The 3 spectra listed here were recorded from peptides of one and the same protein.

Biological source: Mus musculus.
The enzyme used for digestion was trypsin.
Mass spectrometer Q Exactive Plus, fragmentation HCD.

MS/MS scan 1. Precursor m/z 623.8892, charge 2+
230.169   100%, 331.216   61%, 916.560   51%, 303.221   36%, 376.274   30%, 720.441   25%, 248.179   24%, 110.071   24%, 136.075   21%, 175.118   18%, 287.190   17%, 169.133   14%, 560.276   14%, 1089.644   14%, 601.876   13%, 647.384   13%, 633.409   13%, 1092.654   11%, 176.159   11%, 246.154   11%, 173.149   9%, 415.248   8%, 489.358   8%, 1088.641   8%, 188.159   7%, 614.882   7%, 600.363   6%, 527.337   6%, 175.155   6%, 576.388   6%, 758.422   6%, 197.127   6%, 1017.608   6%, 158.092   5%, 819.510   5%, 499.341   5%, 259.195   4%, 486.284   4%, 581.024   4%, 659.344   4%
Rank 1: (+229.16)-TPVSGSLK(+229.16) (prob. 99%)
Peaks accounted for: y1 +K(+229.16) at 376.274 | y2 +L at 489.358 | y3 +S at 576.388 | y4 +G at 633.409 | y5 +S at 720.441 | y6 +V at 819.510 | y7 +P at 916.560 | b1 +(+229.16)-T at 331.216 | b3 +PV at 527.337 | b6 +SGS at 758.422 | a1 at 303.221 | a3 at 499.341 | prec-H2O^2+ at 614.882 | internal PV-CO at 169.133 | internal PV at 197.127 | whole tag at 230.169

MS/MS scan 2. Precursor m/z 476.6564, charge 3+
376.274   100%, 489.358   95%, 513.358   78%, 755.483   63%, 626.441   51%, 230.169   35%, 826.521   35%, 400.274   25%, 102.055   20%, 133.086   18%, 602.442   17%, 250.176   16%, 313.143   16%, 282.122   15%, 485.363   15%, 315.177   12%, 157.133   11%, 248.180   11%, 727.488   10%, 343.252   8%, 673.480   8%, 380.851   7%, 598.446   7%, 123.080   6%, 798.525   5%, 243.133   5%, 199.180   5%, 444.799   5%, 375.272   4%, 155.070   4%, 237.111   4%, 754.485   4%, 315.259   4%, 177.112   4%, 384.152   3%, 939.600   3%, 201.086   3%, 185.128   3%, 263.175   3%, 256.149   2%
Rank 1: (+229.16)-LGLLEALLK(+229.16) (prob. 99%)
Peaks accounted for: y1 +K(+229.16) at 376.274 | y2 +L at 489.358 | y3 +L at 602.442 | y4 +A at 673.480 | b1 +(+229.16)-L at 343.252 | b2 +G at 400.274 | b3 +L at 513.358 | b4 +L at 626.441 | b5 +E at 755.483 | b6 +A at 826.521 | b7 +L at 939.600 | a1 at 315.259 | a3 at 485.363 | a4 at 598.446 | a5 at 727.488 | a6 at 798.525 | internal AL-CO at 157.133 | internal AL at 185.128 | internal EA at 201.086 | internal LE at 243.133 | immonium E at 102.055 | whole tag at 230.169

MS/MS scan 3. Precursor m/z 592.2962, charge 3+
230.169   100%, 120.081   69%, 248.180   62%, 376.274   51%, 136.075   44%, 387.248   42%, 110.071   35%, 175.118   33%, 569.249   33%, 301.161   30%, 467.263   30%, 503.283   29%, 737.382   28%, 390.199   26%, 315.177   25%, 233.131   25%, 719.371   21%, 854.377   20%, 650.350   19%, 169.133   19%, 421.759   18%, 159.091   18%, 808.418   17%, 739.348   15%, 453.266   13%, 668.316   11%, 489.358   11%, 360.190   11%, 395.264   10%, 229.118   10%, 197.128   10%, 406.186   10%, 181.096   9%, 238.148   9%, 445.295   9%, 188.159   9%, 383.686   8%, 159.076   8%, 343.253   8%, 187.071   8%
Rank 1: (+229.16)-C(+57.02)IFSAIDAVYC(+57.02)AR (prob. 99%)
Peaks accounted for: y1 +R at 175.118 | y3 +C(+57.02)A at 406.186 | y4 +Y at 569.249 | y5 +V at 668.316 | y6 +A at 739.348 | y7 +D at 854.377 | b1 +(+229.16)-C(+57.02) at 390.199 | b2 +I at 503.283 | b3 +F at 650.350 | b4 +S at 737.382 | b5 +A at 808.418 | b4-H2O at 719.371 | immonium F at 120.081 | immonium Y at 136.075 | whole tag at 230.169

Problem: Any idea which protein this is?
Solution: THO complex subunit 2 (Thoc2, B1AZI6).